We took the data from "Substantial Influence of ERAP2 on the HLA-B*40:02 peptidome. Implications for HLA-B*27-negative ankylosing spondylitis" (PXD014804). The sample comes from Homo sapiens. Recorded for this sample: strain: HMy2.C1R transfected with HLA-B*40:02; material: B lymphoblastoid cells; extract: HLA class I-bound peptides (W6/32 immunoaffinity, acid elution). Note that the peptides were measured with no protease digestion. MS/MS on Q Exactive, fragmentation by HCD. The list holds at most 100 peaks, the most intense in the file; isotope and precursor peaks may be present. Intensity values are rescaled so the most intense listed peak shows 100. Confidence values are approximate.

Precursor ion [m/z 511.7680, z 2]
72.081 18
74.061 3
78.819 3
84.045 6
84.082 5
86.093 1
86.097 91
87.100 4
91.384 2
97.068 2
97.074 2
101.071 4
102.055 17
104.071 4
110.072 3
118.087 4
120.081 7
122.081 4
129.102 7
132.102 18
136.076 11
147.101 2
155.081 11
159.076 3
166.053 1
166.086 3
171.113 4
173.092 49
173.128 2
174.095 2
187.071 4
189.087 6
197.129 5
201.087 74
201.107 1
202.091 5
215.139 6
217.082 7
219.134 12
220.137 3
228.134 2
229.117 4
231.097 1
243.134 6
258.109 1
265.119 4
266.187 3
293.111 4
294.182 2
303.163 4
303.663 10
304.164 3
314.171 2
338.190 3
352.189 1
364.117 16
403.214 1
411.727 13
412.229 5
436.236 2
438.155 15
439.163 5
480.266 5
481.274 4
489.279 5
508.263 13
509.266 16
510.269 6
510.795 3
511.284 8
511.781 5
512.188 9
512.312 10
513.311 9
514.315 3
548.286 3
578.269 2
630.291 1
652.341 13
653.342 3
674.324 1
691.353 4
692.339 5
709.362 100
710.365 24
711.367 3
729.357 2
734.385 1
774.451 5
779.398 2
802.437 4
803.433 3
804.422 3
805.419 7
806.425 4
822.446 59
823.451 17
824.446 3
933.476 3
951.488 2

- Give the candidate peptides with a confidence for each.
  * AEIGYRNSL, 99%

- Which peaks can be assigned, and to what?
  m/z 132.102: y1
m/z 219.134: y2
m/z 489.279: y4
m/z 652.341: y5
m/z 709.362: y6
m/z 822.446: y7
m/z 411.727: y7++
m/z 951.488: y8
m/z 201.087: b2
m/z 314.171: b3
m/z 691.353: y6-H2O
m/z 692.339: y6-NH3
m/z 805.419: y7-NH3
m/z 403.214: y7-NH3++
m/z 933.476: y8-H2O
m/z 173.092: a2
m/z 171.113: internal-IG
m/z 215.139: internal-EI-CO
m/z 243.134: internal-EI
m/z 84.045: immonium E-H2O
m/z 86.097: immonium L/I
m/z 102.055: immonium E
m/z 136.076: immonium Y
m/z 87.100: immonium L/I iso1
m/z 174.095: a2 iso1
m/z 202.091: b2 iso1
m/z 220.137: y2 iso1
m/z 412.229: y7++ iso1
m/z 653.342: y5 iso1
m/z 710.365: y6 iso1
m/z 711.367: y6 iso2
m/z 806.425: y7-NH3 iso1
m/z 823.451: y7 iso1

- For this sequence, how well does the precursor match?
  Calculation gives m/z 511.7669, hence an error of +2.1 ppm.

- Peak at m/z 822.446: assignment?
  m/z 822.446 = y7; the last 7 residues (IGYRNSL), charge 1+.

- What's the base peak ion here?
  The peak at m/z 709.362 comes from y6, that is, the last 6 residues (GYRNSL), charge 1+.